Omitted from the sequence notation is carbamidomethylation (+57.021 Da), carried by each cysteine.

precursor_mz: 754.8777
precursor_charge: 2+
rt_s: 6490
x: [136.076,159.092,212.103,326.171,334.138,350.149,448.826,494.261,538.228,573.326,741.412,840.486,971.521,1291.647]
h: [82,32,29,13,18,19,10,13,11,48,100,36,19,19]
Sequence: STYWMVPAPEVTK (confidence 0.90)
Molecular formula: C70H105N15O20S | Error: +1.8 ppm | Matched intensity: 87% | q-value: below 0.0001 | Organism: Caenorhabditis elegans
Peak identities:
136.076  immonium Y
159.092  immonium W
326.171  PEV internal
334.138  b3-H2O+
350.149  YW internal
494.261  PAPEV internal
538.228  b4+
573.326  y5+
741.412  y7+
840.486  y8+
971.521  y9+

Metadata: Organism: Caenorhabditis elegans. Experimental condition: material: whole animals, neuronal proteins labelled by TurboID; genotype: pan-neuronal pkc-1(A160E) gain of function; pan-neuronal TurboID; time: young adult; extract: streptavidin-enriched proteins, total peptides. Proteolysis was carried out with trypsin. Which instrument and fragmentation? Q Exactive HF and HCD.